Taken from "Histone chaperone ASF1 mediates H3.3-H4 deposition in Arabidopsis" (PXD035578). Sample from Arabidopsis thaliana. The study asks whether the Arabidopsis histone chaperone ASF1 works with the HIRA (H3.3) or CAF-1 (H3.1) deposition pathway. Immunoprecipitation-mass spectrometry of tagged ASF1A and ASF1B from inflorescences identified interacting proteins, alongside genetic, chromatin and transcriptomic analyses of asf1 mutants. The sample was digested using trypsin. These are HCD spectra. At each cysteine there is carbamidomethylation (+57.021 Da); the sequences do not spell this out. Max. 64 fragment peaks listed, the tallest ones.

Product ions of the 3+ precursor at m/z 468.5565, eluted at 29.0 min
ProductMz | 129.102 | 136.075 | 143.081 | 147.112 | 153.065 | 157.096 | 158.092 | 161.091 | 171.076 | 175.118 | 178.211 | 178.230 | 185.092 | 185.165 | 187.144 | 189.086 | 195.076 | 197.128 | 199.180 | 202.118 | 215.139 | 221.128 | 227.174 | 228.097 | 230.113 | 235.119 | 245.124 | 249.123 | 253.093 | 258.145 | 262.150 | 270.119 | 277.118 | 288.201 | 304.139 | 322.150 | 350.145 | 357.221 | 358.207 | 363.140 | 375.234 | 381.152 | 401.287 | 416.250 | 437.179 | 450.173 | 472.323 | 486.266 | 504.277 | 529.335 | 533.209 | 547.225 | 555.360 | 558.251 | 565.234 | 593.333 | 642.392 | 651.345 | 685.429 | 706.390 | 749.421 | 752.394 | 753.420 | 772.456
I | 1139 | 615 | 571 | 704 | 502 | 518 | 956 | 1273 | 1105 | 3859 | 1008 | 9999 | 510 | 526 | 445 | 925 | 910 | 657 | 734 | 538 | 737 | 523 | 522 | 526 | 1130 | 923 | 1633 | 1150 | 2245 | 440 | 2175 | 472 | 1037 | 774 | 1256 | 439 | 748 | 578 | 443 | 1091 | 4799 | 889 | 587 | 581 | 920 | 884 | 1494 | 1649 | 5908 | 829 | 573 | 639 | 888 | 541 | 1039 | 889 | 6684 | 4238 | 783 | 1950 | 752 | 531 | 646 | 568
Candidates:
1) SPHDQSTFEISR - 99%
Modified residues: none
Monoisotopic mass: 1402.6477 Da
Bonds covered: 10 of 11
Observed mass: 1402.648 Da
Assignments: 175.12 [y1], 262.15 [y2], 375.23 [y3], 504.28 [y4], 651.35 [y5], 752.39 [y6], 185.09 [b2], 322.15 [b3], 437.18 [b4], 565.23 [b5], 158.09 [y1-NH3], 245.12 [y2-NH3], 357.22 [y3-H2O], 358.21 [y3-NH3], 486.27 [y4-H2O], 304.14 [b3-H2O], 547.23 [b5-H2O], 157.10 [a2], 350.15 [int PHD], 381.15 [int HDQ]